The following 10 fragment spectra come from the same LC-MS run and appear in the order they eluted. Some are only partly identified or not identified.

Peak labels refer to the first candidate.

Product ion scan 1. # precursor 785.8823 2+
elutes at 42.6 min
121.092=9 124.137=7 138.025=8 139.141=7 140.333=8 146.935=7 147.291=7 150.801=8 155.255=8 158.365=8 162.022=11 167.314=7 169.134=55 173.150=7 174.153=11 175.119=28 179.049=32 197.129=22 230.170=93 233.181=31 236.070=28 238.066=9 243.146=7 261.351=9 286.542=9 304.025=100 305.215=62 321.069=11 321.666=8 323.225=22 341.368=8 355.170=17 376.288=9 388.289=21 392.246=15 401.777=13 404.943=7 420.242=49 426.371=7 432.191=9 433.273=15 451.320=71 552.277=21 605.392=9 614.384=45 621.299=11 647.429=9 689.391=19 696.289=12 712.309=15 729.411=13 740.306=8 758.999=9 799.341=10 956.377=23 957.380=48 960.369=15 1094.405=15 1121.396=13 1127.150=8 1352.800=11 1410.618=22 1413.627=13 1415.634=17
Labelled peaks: 451.320 is y1+ +K(+304.21), 614.384 is y2+ +Y, 729.411 is y3+ +D, 420.242 is b1+ +(+304.21)-D, 740.306 is b3+ +C(+57.02)C(+57.02), 956.377 is b5+ +TD, 392.246 is a1+, 552.277 is a2+, 712.309 is a3+, 305.215 is tag ion, 957.380 is b5+ M+1
Peptide candidates:
1. (+304.21)-DC(+57.02)C(+57.02)TDYK(+304.21) as its M+1 isotope 95%
Mods: a TMTpro tag on the N-terminus, carbamidomethylation on C2, carbamidomethylation on C3 and a TMTpro tag on K7; Organism: Rattus norvegicus; Residues whose order the peaks leave open: none

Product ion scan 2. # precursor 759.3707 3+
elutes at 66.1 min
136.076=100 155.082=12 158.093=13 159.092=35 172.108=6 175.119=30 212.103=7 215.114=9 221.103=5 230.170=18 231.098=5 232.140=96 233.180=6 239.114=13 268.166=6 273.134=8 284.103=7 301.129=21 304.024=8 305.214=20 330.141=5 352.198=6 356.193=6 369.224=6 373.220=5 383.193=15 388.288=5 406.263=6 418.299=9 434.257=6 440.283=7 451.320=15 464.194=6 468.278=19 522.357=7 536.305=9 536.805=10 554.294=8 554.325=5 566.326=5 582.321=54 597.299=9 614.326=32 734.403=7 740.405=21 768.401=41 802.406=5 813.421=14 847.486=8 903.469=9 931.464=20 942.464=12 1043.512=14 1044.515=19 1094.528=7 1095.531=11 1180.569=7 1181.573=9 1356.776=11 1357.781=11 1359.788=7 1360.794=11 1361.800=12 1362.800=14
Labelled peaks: 175.119 is y1+ +R, 232.140 is y2+ +G, 614.326 is y6+, 813.421 is y8+ +AQ, 942.464 is y9+ +E, 1043.512 is y10+ +T, 1180.569 is y11+ +H, 468.278 is b1+ +(+304.21)-Y, 582.321 is b2+ +N, 768.401 is b3+ +W, 931.464 is b4+ +Y, 1094.528 is b5+ +Y, 158.093 is y1-NH3+, 215.114 is y2-NH3+, 330.141 is y3-NH3+, 597.299 is y6-NH3+, 440.283 is a1+, 554.325 is a2+, 740.405 is a3+, 903.469 is a4+, 155.082 is internal PG, 221.103 is internal HT-H2O, 231.098 is internal TE, 239.114 is internal HT, 268.166 is internal PGL, 273.134 is internal NW-CO, 301.129 is internal NW, 383.193 is internal PGLD, 464.194 is internal NWY, 136.076 is imm(Y), 159.092 is imm(W), 305.214 is tag ion, 1044.515 is y10+ M+1, 1095.531 is b5+ M+1, 1181.573 is y11+ M+1
Peptide candidates:
1. (+304.21)-YNWYYHTEAQPGLDGR as its M+2 isotope 99%
Mods: a TMTpro tag on the N-terminus; Organism: Rattus norvegicus; Residues whose order the peaks leave open: A9-Q10, P11-D14

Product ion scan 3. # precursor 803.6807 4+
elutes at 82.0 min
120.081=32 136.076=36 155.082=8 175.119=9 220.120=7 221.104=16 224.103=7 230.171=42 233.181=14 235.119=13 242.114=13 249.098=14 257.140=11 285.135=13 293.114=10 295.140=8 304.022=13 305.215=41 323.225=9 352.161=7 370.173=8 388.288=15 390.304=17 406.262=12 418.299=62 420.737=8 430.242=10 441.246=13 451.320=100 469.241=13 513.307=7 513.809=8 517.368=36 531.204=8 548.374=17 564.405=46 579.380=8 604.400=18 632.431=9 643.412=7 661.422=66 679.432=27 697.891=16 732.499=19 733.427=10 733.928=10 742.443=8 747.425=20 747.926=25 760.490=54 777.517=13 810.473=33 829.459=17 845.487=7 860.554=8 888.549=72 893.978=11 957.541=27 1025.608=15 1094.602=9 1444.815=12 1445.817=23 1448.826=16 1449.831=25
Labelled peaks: 451.320 is y1+ +K(+304.21), 564.405 is y2+ +I, 679.432 is y3+ +D, 810.473 is y4+ +M, 957.541 is y5+ +F, 1094.602 is y6+ +H, 418.299 is b1+ +(+304.21)-L, 517.368 is b2+ +V, 604.400 is b3+ +S, 661.422 is b4+ +G, 760.490 is b5+ +V, 888.549 is b6+ +Q, 1025.608 is b7+ +H, 513.307 is b7++, 697.891 is b12++, 747.425 is b13++ +V, 643.412 is b4-H2O+, 390.304 is a1+, 732.499 is a5+, 860.554 is a6+, 155.082 is internal PG, 224.103 is internal PGS-H2O, 235.119 is internal HP, 242.114 is internal PGS, 257.140 is internal HF-CO, 285.135 is internal HF, 293.114 is internal YE, 370.173 is internal PGSAG, 469.241 is internal PGSAGV, 531.204 is internal HFMD, 120.081 is imm(F), 136.076 is imm(Y), 305.215 is tag ion, 513.809 is b7++ M+1, 747.926 is b13++ M+1
Peptide candidates:
1. (+304.21)-LVSGVQHPGSAGVYETTQHFMDIK(+304.21) as its M+2 isotope 99%
Mods: a TMTpro tag on the N-terminus and a TMTpro tag on K24; Organism: Rattus norvegicus; Residues whose order the peaks leave open: P8-G12, Y14-Q18

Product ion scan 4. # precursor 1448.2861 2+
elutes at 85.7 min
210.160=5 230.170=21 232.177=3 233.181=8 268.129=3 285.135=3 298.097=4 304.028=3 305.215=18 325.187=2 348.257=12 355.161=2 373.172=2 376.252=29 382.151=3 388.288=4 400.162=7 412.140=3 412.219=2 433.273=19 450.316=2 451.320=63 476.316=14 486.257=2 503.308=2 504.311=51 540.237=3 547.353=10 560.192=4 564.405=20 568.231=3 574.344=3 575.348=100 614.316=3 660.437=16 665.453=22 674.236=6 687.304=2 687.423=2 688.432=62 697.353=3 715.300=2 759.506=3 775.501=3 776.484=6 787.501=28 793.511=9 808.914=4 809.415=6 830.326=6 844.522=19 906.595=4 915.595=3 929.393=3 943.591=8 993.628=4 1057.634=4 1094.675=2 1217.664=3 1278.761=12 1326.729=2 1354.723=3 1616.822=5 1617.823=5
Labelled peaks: 451.320 is y1+ +K(+304.21), 564.405 is y2+ +I, 665.453 is y3+ +T, 793.511 is y4+ +Q, 906.595 is y5+ +L, 993.628 is y6+ +S, 1094.675 is y7+ +T, 1278.761 is y9+ +PS, 376.252 is b1+ +(+304.21)-A, 433.273 is b2+ +G, 504.311 is b3+ +A, 575.348 is b4+ +A, 688.432 is b5+ +I, 787.501 is b6+ +V, 844.522 is b7+ +G, 943.591 is b8+ +V, 1057.634 is b9+ +N, 1217.664 is b10+ +C(+57.02), 1354.723 is b11+ +H, 1616.822 is b13+ +FD, 808.914 is b13++, 775.501 is y4-H2O+, 776.484 is y4-NH3+, 348.257 is a1+, 476.316 is a3+, 547.353 is a4+, 660.437 is a5+, 759.506 is a6+, 915.595 is a8+, 1326.729 is a11+, 285.135 is internal HF, 298.097 is internal C(+57.02)H, 373.172 is internal PSTS, 400.162 is internal HFD, 412.140 is internal NC(+57.02)H, 486.257 is internal PSTSL, 560.192 is internal C(+57.02)HFD, 614.316 is internal PSTSLQ, 305.215 is tag ion, 809.415 is b13++ M+1, 1617.823 is b13+ M+1
Peptide candidates:
1. (+304.21)-AGAAIVGVNC(+57.02)HFDPSTSLQTIK(+304.21) as its M+1 isotope 99%
Mods: a TMTpro tag on the N-terminus, carbamidomethylation on C10 and a TMTpro tag on K22; Residues whose order the peaks leave open: F12-D13, P14-S15

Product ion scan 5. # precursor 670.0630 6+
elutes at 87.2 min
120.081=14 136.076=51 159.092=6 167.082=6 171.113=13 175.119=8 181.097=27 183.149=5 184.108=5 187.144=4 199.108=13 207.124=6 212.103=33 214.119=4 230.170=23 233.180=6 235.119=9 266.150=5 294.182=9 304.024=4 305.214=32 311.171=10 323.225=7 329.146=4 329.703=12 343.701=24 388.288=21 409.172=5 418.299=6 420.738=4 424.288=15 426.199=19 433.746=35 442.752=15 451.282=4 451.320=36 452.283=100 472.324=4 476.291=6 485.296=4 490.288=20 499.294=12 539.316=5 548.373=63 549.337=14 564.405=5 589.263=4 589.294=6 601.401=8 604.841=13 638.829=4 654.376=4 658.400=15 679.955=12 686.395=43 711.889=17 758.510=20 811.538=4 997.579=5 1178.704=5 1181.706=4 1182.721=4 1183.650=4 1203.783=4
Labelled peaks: 451.320 is y1+ +K(+304.21), 548.373 is y2+ +P, 758.510 is y4+ +PL, 679.955 is y7++ +PAK(+304.21), 452.283 is b1+ +(+304.21)-F, 549.337 is b2+ +P, 686.395 is b3+ +H, 343.701 is b3++, 442.752 is b5++ +PT, 997.579 is b6+ +L, 499.294 is b6++, 604.841 is b8++ +PN, 654.376 is b9++ +V, 711.889 is b10++ +D, 433.746 is b5-H2O++, 490.288 is b6-H2O++, 424.288 is a1+, 658.400 is a3+, 171.113 is internal IG, 181.097 is internal PT-H2O, 184.108 is internal PN-CO, 199.108 is internal PT, 207.124 is internal PH-CO, 212.103 is internal PN, 214.119 is internal NV, 235.119 is internal PH, 311.171 is internal PNV, 329.146 is internal NVD, 426.199 is internal PNVD, 589.263 is internal PNVDY, 601.401 is internal K(+304.21)PA, 811.538 is internal PAK(+304.21)PL, 120.081 is imm(F), 136.076 is imm(Y), 305.214 is tag ion
Peptide candidates:
1. (+304.21)-FPHPTLPNVDYIGGLHC(+57.02)K(+304.21)PAK(+304.21)PLPK(+304.21) as its M+2 isotope 99%
Mods: a TMTpro tag on the N-terminus, carbamidomethylation on C17, a TMTpro tag on K18, a TMTpro tag on K21 and a TMTpro tag on K25; Residues whose order the peaks leave open: P4-T5, P7-N8, Y11-K18, P19-K21, P22-L23

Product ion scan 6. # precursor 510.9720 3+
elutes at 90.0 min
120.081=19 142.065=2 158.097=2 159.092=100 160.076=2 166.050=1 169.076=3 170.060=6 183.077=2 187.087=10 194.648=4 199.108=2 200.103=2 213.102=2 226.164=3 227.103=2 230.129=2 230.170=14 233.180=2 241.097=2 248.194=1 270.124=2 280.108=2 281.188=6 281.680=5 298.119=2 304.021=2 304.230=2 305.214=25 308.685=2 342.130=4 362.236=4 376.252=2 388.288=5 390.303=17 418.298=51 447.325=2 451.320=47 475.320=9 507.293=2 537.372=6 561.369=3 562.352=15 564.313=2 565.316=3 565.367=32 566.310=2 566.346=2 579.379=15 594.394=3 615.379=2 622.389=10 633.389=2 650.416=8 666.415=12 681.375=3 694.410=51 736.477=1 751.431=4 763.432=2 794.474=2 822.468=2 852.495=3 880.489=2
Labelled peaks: 451.320 is y1+ +K(+304.21), 226.164 is y1++, 579.379 is y2+ +Q, 650.416 is y3+ +A, 418.298 is b1+ +(+304.21)-L, 565.367 is b2+ +F, 694.410 is b3+ +E, 880.489 is b4+ +W, 561.369 is y2-H2O+, 562.352 is y2-NH3+, 281.680 is y2-NH3++, 633.389 is y3-NH3+, 390.303 is a1+, 537.372 is a2+, 666.415 is a3+, 852.495 is a4+, 200.103 is internal AQ, 120.081 is imm(F), 159.092 is imm(W), 305.214 is tag ion
Peptide candidates:
1. (+304.21)-LFEWAQK(+304.21) as its M+1 isotope 99%
Mods: a TMTpro tag on the N-terminus and a TMTpro tag on K7; Organism: Rattus norvegicus; Residues whose order the peaks leave open: none

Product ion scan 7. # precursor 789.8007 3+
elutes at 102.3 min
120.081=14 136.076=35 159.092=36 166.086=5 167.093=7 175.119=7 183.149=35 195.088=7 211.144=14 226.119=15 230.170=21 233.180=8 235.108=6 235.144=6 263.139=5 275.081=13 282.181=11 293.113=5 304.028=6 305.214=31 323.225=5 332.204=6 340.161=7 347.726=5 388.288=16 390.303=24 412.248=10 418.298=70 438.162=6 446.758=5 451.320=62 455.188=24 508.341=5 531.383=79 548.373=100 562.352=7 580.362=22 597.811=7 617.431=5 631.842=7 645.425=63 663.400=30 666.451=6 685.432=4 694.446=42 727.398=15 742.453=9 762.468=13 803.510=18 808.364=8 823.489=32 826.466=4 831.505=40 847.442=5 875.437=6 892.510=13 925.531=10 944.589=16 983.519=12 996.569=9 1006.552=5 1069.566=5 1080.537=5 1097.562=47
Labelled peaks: 451.320 is y1+ +K(+304.21), 548.373 is y2+ +P, 685.432 is y3+ +H, 742.453 is y4+ +G, 418.298 is b1+ +(+304.21)-I, 531.383 is b2+ +L, 645.425 is b3+ +N, 831.505 is b4+ +W, 944.589 is b5+ +I, 390.303 is a1+, 617.431 is a3+, 803.510 is a4+, 167.093 is internal GH-CO, 183.149 is internal IP-CO, 195.088 is internal GH, 211.144 is internal IP, 226.119 is internal PQ, 340.161 is internal PQN, 455.188 is internal PQND, 159.092 is imm(W), 305.214 is tag ion
Peptide candidates:
1. (+304.21)-ILNWIPQNDLLGHPK(+304.21) as its M+1 isotope 99%
Mods: a TMTpro tag on the N-terminus and a TMTpro tag on K15; Organism: Rattus norvegicus; Residues whose order the peaks leave open: P6-L11

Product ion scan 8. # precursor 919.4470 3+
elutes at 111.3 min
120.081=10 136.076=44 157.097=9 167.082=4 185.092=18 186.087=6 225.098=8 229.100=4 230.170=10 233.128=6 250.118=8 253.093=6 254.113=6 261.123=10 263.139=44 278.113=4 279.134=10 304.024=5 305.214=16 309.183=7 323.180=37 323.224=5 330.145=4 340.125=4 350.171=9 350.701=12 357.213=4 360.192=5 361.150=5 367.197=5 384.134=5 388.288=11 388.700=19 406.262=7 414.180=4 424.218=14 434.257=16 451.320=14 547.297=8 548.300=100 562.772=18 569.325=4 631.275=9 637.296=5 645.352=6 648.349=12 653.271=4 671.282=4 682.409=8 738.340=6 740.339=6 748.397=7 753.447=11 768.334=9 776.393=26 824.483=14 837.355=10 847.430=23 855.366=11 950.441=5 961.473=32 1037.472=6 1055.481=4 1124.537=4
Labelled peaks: 263.139 is y2+ +PF, 350.171 is y3+ +S, 434.257 is b1+ +(+304.21)-E, 548.300 is b2+ +N, 645.352 is b3+ +P, 776.393 is b4+ +M, 847.430 is b5+ +A, 961.473 is b6+ +N, 1124.537 is b7+ +Y, 406.262 is a1+, 748.397 is a4+, 157.097 is internal PS-CO, 167.082 is internal PS-H2O, 185.092 is internal PS, 186.087 is internal AN, 225.098 is internal HS, 229.100 is internal PM, 250.118 is internal NY-CO, 253.093 is internal DH, 278.113 is internal NY, 340.125 is internal DHS, 384.134 is internal MDH, 414.180 is internal NPMA, 631.275 is internal PSSIMD, 120.081 is imm(F), 136.076 is imm(Y), 305.214 is tag ion
Peptide candidates:
1. (+304.21)-ENPMANYTTLPSSIMDHSISPF 90%
Mods: a TMTpro tag on the N-terminus; Cleavage: one end was not made by the enzyme; Residues whose order the peaks leave open: T8-I19, P21-F22

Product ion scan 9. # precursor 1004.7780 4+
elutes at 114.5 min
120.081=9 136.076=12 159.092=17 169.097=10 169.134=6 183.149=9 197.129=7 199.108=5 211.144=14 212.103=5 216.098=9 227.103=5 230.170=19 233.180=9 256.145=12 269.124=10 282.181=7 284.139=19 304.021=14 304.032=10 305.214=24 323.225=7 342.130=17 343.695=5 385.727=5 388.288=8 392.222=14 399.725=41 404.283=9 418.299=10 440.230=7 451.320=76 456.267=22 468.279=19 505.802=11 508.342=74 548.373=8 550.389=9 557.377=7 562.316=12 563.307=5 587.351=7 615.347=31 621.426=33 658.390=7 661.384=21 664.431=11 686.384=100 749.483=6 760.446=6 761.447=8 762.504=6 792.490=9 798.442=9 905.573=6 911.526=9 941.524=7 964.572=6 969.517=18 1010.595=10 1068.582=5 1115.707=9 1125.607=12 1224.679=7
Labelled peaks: 451.320 is y1+ +K(+304.21), 508.342 is y2+ +G, 621.426 is y3+ +L, 749.483 is y4+ +Q, 964.572 is y6+ +SQ, 468.279 is b1+ +(+304.21)-Y, 615.347 is b2+ +F, 686.384 is b3+ +A, 969.517 is b5+ +PW, 1068.582 is b6+ +V, 1125.607 is b7+ +G, 1224.679 is b8+ +V, 587.351 is a2+, 658.390 is a3+, 941.524 is a5+, 169.097 is internal AP, 169.134 is internal VP-CO, 197.129 is internal VP, 199.108 is internal PE-CO, 216.098 is internal SQ, 227.103 is internal PE, 256.145 is internal PW-CO, 284.139 is internal PW, 342.130 is internal PED, 440.230 is internal PWVG, 120.081 is imm(F), 136.076 is imm(Y), 159.092 is imm(W), 305.214 is tag ion
Peptide candidates:
1. (+304.21)-YFAPWVGVPEDPVTGSAHTVLSSYWSQQLGK(+304.21) as its M+1 isotope 90%
Mods: a TMTpro tag on the N-terminus and a TMTpro tag on K31; Residues whose order the peaks leave open: P4-W5, P9-W25, S26-Q27

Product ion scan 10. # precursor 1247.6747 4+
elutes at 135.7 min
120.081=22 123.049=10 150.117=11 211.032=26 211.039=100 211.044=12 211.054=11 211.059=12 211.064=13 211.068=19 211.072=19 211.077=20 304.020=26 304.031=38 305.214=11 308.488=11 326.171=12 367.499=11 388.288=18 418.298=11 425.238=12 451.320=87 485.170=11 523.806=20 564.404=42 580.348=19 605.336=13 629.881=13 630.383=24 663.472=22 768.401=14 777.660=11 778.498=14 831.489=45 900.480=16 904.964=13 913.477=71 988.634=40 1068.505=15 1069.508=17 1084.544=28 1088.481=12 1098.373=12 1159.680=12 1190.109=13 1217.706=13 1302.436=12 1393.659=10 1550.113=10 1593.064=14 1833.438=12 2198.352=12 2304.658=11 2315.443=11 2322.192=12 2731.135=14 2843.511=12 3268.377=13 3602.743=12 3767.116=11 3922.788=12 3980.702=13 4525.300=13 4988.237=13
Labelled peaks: 451.320 is y1+ +K(+304.21), 564.404 is y2+ +I, 663.472 is y3+ +V, 778.498 is y4+ +D, 988.634 is y6+ +PL, 605.336 is b2+ +(+304.21)-NW, 768.401 is b3+ +Y, 1068.505 is b6+ +QGD, 913.477 is b10++, 1084.544 is b13++ +PMN, 904.964 is b10-NH3++, 326.171 is internal PLD, 425.238 is internal PLDV, 120.081 is imm(F), 305.214 is tag ion, 1069.508 is b6+ M+1
Peptide candidates:
1. (+304.21)-NWYQGDNPNK(+304.21)PMNPLITGVFGAVAGAASVFGN(+0.98)TPLDVIK(+304.21) as its M+1 isotope 40%
2. (+304.21)-NWYQGDNPNK(+304.21)PMNPLITGVFGAVAGAASVFGNTPLDVIK(+304.21) as its M+2 isotope 25%
3. (+304.21)-NWYQGDNPNK(+304.21)PMN(+0.98)PLITGVFGAVAGAASVFGNTPLDVIK(+304.21) as its M+1 isotope 20%
Organism: Rattus norvegicus

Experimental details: Species sampled: Rattus norvegicus. Sample conditions: strain: Wistar (RjHan:WI), male; material: liver; fraction: 1. The protease used was trypsin. Instrument: Q Exactive HF; fragmentation: HCD.